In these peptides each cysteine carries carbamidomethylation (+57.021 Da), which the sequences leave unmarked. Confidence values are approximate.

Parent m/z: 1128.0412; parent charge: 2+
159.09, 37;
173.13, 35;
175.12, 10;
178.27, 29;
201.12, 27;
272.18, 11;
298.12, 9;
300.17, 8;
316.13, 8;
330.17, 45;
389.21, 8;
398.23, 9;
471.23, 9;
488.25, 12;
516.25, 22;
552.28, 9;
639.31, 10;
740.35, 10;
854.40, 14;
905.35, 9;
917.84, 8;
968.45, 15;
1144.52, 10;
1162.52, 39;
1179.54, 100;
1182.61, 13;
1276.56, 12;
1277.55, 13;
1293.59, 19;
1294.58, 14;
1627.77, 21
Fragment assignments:
y3 389.21
y4 552.28
y5 639.31
y6 740.35
y8 854.40
y9 968.45
y11 1179.54
y12 1293.59
b2 201.12
b3 330.17
b4 516.25
y11-NH3 1162.52
y12-NH3 1276.56
a2 173.13
a4 488.25
WI-CO internal 272.18
EW-H2O internal 298.12
WI internal 300.17
EW internal 316.13
imm W 159.09
Putative peptide: SLEWIGYINPNNGGTSYNQK
Chance of being right: 99%
Other possibilities: none found
Modified residues: none | Error: +1.1 ppm | Explained intensity: 76% | Bonds covered: 11 of 19 | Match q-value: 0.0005 | Order taken from the database: S1-L2, I5-I8, P10-N11, N18-K20

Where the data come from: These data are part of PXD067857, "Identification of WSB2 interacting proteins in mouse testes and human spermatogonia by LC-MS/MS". Species in the dataset: Homo sapiens and Mus musculus. The protein sample was treated with trypsin for digestion. Acquired on Orbitrap Fusion Lumos. Processing: isotope clusters collapsed and converted to charge 1; other peaks left as measured.